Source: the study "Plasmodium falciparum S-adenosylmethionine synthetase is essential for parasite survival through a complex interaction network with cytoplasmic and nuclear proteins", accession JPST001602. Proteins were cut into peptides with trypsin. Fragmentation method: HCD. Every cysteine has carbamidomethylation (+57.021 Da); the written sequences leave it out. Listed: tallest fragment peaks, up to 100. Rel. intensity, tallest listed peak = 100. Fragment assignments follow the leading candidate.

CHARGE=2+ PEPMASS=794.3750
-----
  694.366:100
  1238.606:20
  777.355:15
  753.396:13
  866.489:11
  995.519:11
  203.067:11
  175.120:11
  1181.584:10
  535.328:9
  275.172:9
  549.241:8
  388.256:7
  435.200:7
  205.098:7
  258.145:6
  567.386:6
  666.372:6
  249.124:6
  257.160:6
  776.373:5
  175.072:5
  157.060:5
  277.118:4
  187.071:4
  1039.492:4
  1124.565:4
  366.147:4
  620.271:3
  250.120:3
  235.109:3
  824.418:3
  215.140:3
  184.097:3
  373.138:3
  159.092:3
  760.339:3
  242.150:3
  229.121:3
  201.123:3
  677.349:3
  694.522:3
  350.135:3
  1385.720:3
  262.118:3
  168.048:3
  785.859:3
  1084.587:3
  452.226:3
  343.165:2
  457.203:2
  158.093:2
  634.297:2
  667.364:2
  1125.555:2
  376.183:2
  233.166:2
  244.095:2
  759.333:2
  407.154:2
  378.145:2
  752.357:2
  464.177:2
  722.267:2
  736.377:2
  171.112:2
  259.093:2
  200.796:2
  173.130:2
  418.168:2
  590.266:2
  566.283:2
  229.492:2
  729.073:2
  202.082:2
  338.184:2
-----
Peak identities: y2 (275.172); y3 (388.256); y4 (535.328); y5 (666.372); y6 (753.396); y7 (866.489); y8 (995.519); y9 (1124.565); y10 (1181.584); y11 (1238.606); b2 (203.067); b3 (350.135); b4 (407.154); b5 (464.177); b7 (722.267); y2-H2O (257.160); y2-NH3 (258.145); y6-NH3 (736.377); a2 (175.072); precursor-NH3++ (785.859); int. GGE (244.095); int. FGG (262.118); int. SMF (366.147); int. GGEE (373.138)
Ranking:
1) SDFGGEELSMFLQK (confidence 99%)
PTMs: none
Elemental formula: C70H106N16O24S
Bonds covered: 11 of 13
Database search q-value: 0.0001
Residues whose order the peaks leave open: S1-D2, Q13-K14